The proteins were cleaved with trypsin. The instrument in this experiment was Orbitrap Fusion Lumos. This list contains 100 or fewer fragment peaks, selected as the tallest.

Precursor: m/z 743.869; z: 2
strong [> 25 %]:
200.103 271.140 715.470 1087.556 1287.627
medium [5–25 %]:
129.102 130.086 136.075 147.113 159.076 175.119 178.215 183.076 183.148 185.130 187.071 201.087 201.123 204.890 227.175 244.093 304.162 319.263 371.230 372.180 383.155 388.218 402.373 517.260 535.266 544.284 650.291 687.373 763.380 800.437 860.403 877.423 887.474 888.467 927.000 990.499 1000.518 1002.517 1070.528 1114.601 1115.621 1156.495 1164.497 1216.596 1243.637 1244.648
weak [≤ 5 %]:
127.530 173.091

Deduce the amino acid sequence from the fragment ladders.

The precursor appears at m/z 743.869 with charge 2+; its neutral mass is 1485.723 Da.

y ions in order from the C-terminus, measured from water plus a proton (19.018):
y1 175.119: +156.101 = R
y(n) 535.266: +360.147 = residues left unassigned
y(n) 650.291: +115.025 = D
y(n) 763.380: +113.089 = L/I
y(n) 877.423: +114.043 = N
y(n) 990.499: +113.076 = L/I
y(n) 1087.556: +97.057 = P
y(n) 1216.596: +129.040 = E
y(n) 1287.627: +71.031 = A
Interval from the last y ion to the full peptide (MH+): 199.10 = possibly A + Q

Series: b; read from: N-terminus; start: a proton (1.007):
b2 200.103: +199.096 = possibly A + Q
b3 271.140: +71.037 = A

Together the steps give [199.096 Da]AEPLNLD[360.147 Da]R, with each open stretch written as its mass. L is written for L/I.

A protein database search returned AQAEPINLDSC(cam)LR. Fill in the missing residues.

199.096 Da is AQ, whose residues add up to 199.096.
360.147 Da is SC(cam)L, whose residues add up to 360.147.
Peptide mass: 1485.725 Da (calculated).

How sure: 0.99
Annotation:
  175.119 y1
  535.266 y4
  650.291 y5
  763.380 y6
  877.423 y7
  990.499 y8
  1087.556 y9
  544.284 y9++
  1216.596 y10
  1287.627 y11
  200.103 b2
  271.140 b3
  517.260 y4-H2O
  860.403 y7-NH3
  1070.528 y9-NH3
  183.076 b2-NH3
  383.155 b4-NH3
  173.091 int AE-CO
  201.087 int AE